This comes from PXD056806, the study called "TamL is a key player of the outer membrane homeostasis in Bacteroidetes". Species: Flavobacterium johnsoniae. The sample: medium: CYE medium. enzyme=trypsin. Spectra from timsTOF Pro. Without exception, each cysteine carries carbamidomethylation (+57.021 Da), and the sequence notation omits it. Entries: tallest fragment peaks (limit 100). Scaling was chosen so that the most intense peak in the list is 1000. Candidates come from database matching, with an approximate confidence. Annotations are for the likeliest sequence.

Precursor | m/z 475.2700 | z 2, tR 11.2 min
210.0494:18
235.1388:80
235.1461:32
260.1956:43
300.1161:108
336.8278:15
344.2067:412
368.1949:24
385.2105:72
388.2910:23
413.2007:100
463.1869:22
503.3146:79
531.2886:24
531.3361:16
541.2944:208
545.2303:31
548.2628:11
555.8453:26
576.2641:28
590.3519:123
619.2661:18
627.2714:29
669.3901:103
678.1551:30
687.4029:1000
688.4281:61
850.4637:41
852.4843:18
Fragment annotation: 388.2910 y3; 503.3146 y4; 590.3519 y5; 687.4029 y6; 344.2067 y6++; 850.4637 y7; 669.3901 y6-H2O; 235.1461 a2; 300.1161 PSD internal; 413.2007 PSDI internal; 541.2944 PSDIK internal
Suggested sequence: VYPSDIKK 99%
PTMs: none
Calculated monoisotopic mass: 948.5280 Da
Precursor error: -2.7 ppm
Cleavages seen: 5 of 7
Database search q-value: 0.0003
Precursor neutral mass: 948.525 Da
Order not fixed by the main ion series: I6-K8